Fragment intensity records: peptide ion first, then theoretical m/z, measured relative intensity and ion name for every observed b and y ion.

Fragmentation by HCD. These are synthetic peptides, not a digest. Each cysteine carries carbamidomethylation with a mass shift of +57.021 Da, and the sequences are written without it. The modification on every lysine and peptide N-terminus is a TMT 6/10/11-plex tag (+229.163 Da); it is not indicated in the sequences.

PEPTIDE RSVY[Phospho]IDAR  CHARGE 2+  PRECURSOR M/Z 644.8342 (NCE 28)
<pre>
175.119 : 0.040 <y1>
246.156 : 1.000 <y2>
386.271 : 0.050 <b1>
903.397 : 0.030 <y7>
1043.512 : 0.420 <b6>
1114.550 : 0.010 <b7>
</pre>

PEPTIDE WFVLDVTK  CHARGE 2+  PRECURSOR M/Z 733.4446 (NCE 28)
<pre>
376.276 : 0.340 <y1>
416.250 : 0.810 <b1>
477.323 : 0.380 <y2>
563.318 : 0.450 <b2>
576.392 : 1.000 <y3>
662.386 : 0.500 <b3>
691.419 : 0.410 <y4>
775.470 : 0.260 <b4>
804.503 : 0.470 <y5>
890.497 : 0.540 <b5>
903.571 : 0.220 <y6>
989.566 : 0.110 <b6>
1050.640 : 0.280 <y7>
1090.613 : 0.050 <b7>
</pre>

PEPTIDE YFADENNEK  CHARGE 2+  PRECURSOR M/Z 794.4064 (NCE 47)
<pre>
376.276 : 0.510 <y1>
393.234 : 1.000 <b1>
505.318 : 0.130 <y2>
540.302 : 0.400 <b2>
611.339 : 0.170 <b3>
619.361 : 0.100 <y3>
726.366 : 0.470 <b4>
733.404 : 0.060 <y4>
855.409 : 0.100 <b5>
862.447 : 0.040 <y5>
969.452 : 0.060 <b6>
1083.495 : 0.020 <b7>
</pre>

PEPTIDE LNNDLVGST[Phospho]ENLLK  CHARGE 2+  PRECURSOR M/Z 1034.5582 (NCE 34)
<pre>
343.254 : 0.400 <b1>
376.276 : 1.000 <y1>
457.297 : 0.170 <b2>
489.360 : 0.330 <y2>
571.340 : 0.120 <b3>
602.444 : 0.090 <y3>
686.367 : 0.890 <b4>
716.487 : 0.160 <y4>
799.451 : 0.410 <b5>
845.529 : 0.260 <y5>
898.520 : 0.450 <b6>
955.541 : 0.210 <b7>
1026.543 : 0.060 <y6>
1042.573 : 0.100 <b8>
1170.597 : 0.070 <y8>
</pre>

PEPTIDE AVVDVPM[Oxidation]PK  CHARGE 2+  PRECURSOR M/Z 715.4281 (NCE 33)
<pre>
301.207 : 0.450 <b1>
359.212 : 0.020 <y4^2>
376.276 : 0.050 <y1>
400.276 : 0.470 <b2>
473.328 : 0.750 <y2>
499.344 : 0.210 <b3>
614.371 : 1.000 <b4>
620.364 : 0.020 <y3>
713.440 : 0.430 <b5>
717.417 : 0.240 <y4>
810.492 : 0.030 <b6>
816.485 : 0.060 <y5>
931.512 : 0.030 <y6>
957.528 : 0.030 <b7>
1030.580 : 0.020 <y7>
1129.649 : 0.010 <y8>
</pre>

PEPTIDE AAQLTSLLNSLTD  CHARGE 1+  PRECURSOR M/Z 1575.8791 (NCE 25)
<pre>
372.244 : 0.120 <b2>
500.303 : 0.190 <b3>
613.387 : 0.340 <b4>
714.435 : 0.550 <b5>
801.467 : 0.390 <b6>
914.551 : 0.860 <b7>
1027.635 : 1.000 <b8>
1141.678 : 0.740 <b9>
1204.642 : 0.090 <y11>
1228.710 : 0.590 <b10>
1341.794 : 0.720 <b11>
1442.842 : 0.650 <b12>
</pre>

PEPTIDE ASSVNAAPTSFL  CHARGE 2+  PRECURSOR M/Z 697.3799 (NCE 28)
<pre>
279.170 : 0.070 <y2>
366.202 : 0.030 <y3>
475.271 : 0.010 <b3>
564.303 : 0.380 <y5>
574.340 : 0.030 <b4>
635.340 : 0.040 <y6>
688.383 : 0.050 <b5>
759.420 : 0.160 <b6>
830.457 : 1.000 <b7>
1028.557 : 0.040 <b9>
1115.589 : 0.050 <b10>
</pre>